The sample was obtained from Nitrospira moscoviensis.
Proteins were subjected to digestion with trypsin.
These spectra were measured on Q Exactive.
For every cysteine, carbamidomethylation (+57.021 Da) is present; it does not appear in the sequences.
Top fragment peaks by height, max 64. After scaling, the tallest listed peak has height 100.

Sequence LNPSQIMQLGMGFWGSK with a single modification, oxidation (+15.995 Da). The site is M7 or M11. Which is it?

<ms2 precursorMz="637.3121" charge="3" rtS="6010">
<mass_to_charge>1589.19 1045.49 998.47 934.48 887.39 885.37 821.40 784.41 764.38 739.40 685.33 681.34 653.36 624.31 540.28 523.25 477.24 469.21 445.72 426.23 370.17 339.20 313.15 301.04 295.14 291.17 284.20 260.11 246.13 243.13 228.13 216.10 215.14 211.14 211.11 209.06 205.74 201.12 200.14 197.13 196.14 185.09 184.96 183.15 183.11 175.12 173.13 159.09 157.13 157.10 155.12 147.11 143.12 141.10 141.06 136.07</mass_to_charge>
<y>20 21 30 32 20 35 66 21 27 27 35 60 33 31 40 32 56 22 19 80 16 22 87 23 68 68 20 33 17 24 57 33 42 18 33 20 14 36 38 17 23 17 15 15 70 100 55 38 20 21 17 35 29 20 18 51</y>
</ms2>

Localized to M11: LNPSQIMQLGM(ox)GFWGSK. Ion(s) b7 at 784.41 and y9 at 998.47: match for M11, no match for M7.

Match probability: 0.98
Assigned peaks:
147.11: y1
291.17: y3
477.24: y4
624.31: y5
681.34: y6
998.47: y9
228.13: b2
540.28: b5
653.36: b6
784.41: b7
764.38: y7-CH4SO
821.40: y8-CH4SO
934.48: y9-CH4SO
211.11: b2-NH3
523.25: b5-NH3
200.14: a2
295.14: int PSQ-H2O
313.15: int PSQ
426.23: int PSQI
685.33: int PSQIMQ
159.09: imm W